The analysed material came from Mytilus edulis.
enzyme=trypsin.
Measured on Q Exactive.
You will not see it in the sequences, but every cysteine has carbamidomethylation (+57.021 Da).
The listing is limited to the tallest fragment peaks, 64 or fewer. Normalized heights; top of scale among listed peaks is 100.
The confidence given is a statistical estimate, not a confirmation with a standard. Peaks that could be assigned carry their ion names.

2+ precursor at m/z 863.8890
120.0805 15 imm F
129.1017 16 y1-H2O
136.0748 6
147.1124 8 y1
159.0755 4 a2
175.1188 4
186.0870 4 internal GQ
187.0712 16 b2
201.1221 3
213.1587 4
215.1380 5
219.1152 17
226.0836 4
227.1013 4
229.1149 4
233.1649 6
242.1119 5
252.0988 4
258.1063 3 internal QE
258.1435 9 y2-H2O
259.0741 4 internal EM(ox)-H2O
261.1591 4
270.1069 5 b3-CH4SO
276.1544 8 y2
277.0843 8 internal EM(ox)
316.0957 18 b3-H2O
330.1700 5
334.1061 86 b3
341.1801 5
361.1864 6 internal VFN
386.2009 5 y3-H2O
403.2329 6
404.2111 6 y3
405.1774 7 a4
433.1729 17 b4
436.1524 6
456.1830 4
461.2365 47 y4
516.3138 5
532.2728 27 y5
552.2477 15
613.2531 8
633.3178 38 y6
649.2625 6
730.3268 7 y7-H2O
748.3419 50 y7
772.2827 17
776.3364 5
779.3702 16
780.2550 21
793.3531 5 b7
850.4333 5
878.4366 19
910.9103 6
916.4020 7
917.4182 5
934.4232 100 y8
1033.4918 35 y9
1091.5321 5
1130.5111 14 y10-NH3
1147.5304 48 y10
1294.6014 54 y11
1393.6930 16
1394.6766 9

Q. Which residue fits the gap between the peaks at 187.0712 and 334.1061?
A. Subtraction gives 147.0349, which matches the residue mass of methionine (M) with oxidation (147.0354).

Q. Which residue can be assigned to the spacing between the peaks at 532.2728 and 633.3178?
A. A gap of 101.0450 fits threonine (T), residue mass 101.0477.

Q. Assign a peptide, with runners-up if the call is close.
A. GEM(ox)VFNVWDTAGQEK - almost certain

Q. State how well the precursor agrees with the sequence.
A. Calc. m/z 863.8907, error -2.0 ppm.

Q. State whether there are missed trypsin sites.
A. No.

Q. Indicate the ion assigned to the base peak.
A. The ion y8 accounts for m/z 934.4232: the last 8 residues (WDTAGQEK), charge 1+.